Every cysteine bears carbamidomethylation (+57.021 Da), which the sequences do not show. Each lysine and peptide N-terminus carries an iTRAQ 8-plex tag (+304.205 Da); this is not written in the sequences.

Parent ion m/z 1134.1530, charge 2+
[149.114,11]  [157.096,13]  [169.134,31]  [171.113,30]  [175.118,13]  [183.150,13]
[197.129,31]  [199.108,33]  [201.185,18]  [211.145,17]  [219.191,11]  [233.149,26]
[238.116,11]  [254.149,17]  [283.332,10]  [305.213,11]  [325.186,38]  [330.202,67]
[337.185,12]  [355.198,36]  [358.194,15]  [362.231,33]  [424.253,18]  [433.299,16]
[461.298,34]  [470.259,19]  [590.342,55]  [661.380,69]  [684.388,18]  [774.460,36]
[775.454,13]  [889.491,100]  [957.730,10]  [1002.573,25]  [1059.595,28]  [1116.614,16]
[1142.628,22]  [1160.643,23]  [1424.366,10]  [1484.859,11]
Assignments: int. VG at 157.096 | int. VP-CO at 169.134 | int. LG at 171.113 | int. PI-CO at 183.150 | int. VP at 197.129 | int. TP at 199.108 | int. PI at 211.145 | y2 at 233.149 | int. PVG at 254.149 | tag ion at 305.213 | int. PIN at 325.186 | y3 at 330.202 | int. PVGT at 355.198 | b1 at 362.231 | int. PINV at 424.253 | b2 at 461.298 | y5-H2O at 470.259 | b3 at 590.342 | b4 at 661.380 | y7 at 684.388 | b5 at 774.460 | b6 at 889.491 | b7 at 1002.573 | b8 at 1059.595 | b9-H2O at 1142.628 | b9 at 1160.643
Matches:
- GVEAIDLGTPINVPVGTPTL 0.99
Chemical formula: C95[13C]7H171N24[15N]O32 | Monoisotopic mass: 2266.2727 Da | Mass error: +8.3 ppm | Cleavages seen: 12 of 19 | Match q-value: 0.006 | Protein match: ATP synthase subunit beta, chloroplastic (atpB, A0T0D2) | Precursor neutral mass: 2266.291 Da | Stretches of unproven order: P10-V13, P14-T17, T19-L20

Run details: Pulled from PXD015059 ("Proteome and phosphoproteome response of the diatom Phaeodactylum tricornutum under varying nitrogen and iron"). The sample material stems from Phaeodactylum tricornutum. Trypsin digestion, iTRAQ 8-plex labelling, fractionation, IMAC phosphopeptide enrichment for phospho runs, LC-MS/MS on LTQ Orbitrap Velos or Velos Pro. Proteins were proteolysed with trypsin. Data were collected on LTQ Orbitrap Velos.